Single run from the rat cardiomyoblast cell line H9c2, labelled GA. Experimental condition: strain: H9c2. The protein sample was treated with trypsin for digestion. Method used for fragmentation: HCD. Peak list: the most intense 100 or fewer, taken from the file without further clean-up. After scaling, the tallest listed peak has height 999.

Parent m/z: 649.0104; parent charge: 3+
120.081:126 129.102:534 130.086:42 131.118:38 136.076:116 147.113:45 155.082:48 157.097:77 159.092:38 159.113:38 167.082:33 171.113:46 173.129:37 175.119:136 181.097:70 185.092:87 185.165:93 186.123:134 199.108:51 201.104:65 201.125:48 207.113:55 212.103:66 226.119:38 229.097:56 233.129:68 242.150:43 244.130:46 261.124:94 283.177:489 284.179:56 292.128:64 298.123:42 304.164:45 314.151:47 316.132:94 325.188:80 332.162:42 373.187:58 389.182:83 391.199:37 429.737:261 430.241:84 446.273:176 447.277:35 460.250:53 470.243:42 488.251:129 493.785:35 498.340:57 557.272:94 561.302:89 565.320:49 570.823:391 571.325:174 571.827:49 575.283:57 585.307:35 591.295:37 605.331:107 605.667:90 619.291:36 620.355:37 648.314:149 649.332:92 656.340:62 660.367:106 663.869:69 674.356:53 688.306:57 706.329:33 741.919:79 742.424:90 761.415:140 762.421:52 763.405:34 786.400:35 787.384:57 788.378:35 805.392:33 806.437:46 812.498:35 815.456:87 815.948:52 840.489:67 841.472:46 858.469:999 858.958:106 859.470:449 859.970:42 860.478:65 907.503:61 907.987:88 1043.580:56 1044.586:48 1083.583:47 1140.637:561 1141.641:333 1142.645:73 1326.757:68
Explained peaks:
858.47 y8+
1140.64 y11+
129.10 internal GV-CO
283.18 internal PGK
859.47 y8+ isotope
570.82 y11++
1141.64 y11+ isotope
429.74 y8++
446.27 y4+
571.33 y11++ isotope
761.42 y7+
175.12 y1+
186.12 internal GK
488.25 internal PSFGV
120.08 F immonium
605.33 y18+++
660.37 y6+
858.96 y17++
316.13 b3+
605.67 y18+++ isotope
742.42 y15++ isotope
561.30 y5+
815.46 y16++
185.09 internal PS
430.24 y8++ isotope
389.18 internal PSFG
741.92 y15++
157.10 internal GV
1142.65 y11+ 2nd isotope
181.10 internal PT-H2O
663.87 y13++
201.10 a2+
860.48 y8+ 2nd isotope
292.13 internal SFG
907.50 y18++
575.28 internal PSFGVS
688.31 b7-H2O+
787.38 b8-H2O+
229.10 b2+
284.18 internal PGK isotope
1043.58 y10+
762.42 y7+ isotope
199.11 internal PT
571.83 y11++ 2nd isotope
1044.59 y10+ isotope
201.13 internal TV
155.08 internal PG
314.15 internal PSF-H2O
171.11 internal PT-CO
806.44 y16-H2O++
244.13 internal GVS
304.16 internal FGV
298.12 b3-H2O+
332.16 internal PSF
226.12 internal GVS-H2O
591.30 a6+
173.13 internal TV-CO
391.20 internal SFGV
620.36 y12++
619.29 b6+
447.28 y4+ isotope
493.79 y9++
706.33 b7+
805.39 b8+
167.08 internal PS-H2O
Leading candidate: MPSFGVSVPGKPTVDASLR
Estimated confidence: 99%
PTMs: none
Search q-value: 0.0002
Neutral mass: 1944.009 Da
Order not fixed by the main ion series: G5-V6, A16-L18